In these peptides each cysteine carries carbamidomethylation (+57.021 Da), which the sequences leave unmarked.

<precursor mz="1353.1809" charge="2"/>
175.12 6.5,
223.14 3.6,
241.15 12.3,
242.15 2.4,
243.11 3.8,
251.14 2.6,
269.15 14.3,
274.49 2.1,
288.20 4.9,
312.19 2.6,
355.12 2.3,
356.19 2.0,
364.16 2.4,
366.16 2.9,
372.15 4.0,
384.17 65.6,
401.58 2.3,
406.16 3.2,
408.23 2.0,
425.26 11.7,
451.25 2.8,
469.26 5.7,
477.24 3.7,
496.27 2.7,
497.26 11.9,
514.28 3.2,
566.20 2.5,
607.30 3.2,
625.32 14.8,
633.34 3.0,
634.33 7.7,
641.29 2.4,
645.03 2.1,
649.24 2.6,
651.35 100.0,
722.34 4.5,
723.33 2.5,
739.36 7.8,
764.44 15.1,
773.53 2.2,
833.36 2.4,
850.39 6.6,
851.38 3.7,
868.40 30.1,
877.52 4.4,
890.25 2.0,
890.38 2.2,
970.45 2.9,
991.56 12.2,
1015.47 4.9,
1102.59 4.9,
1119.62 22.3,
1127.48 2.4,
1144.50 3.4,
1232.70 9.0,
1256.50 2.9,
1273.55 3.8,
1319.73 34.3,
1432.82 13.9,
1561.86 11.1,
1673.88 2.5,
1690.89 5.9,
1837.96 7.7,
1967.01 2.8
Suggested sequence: (+26)-ELDLQNEFEEISIQNLIPEHLR
Certainty: 0.90
Theoretical neutral mass: 2704.3708 Da; Explained intensity: 91%; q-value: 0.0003; Source protein: Aspartate kinase (Fjoh_1494, A5FJU6); Location: 673-694; Organism: Flavobacterium johnsoniae; Precursor neutral mass: 2704.347 Da; Order not fixed by the main ion series: E1-L2, P18-E19
Peak labels: 175.12 is y1, 241.15 is a2, 242.15 is internal LQ, 243.11 is internal QN, 251.14 is b2-18, 269.15 is b2, 288.20 is y2, 356.19 is internal LQN, 364.16 is internal PEH, 366.16 is b3-18, 372.15 is internal QNE, 384.17 is b3, 406.16 is internal EFE, 408.23 is y3-17, 425.26 is y3, 469.26 is a4, 477.24 is internal IPEH, 497.26 is b4, 607.30 is b5-18, 625.32 is b5, 633.34 is y5-18, 634.33 is y5-17, 651.35 is y5, 722.34 is b6-17, 739.36 is b6, 764.44 is y6, 850.39 is b7-18, 851.38 is b7-17, 868.40 is b7, 877.52 is y7, 991.56 is y8, 1015.47 is b8, 1102.59 is y9-17, 1119.62 is y9, 1127.48 is b9-17, 1144.50 is b9, 1232.70 is y10, 1273.55 is b10, 1319.73 is y11, 1432.82 is y12, 1561.86 is y13, 1673.88 is y14-17, 1690.89 is y14, 1837.96 is y15, 1967.01 is y16

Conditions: The sample is from Flavobacterium johnsoniae UW101. The sample: strain: UW101; material: soluble fraction; extract: SDS-PAGE gel bands, trypsin digest. Proteins were digested with trypsin. What were the spectra measured on? Orbitrap Fusion Lumos.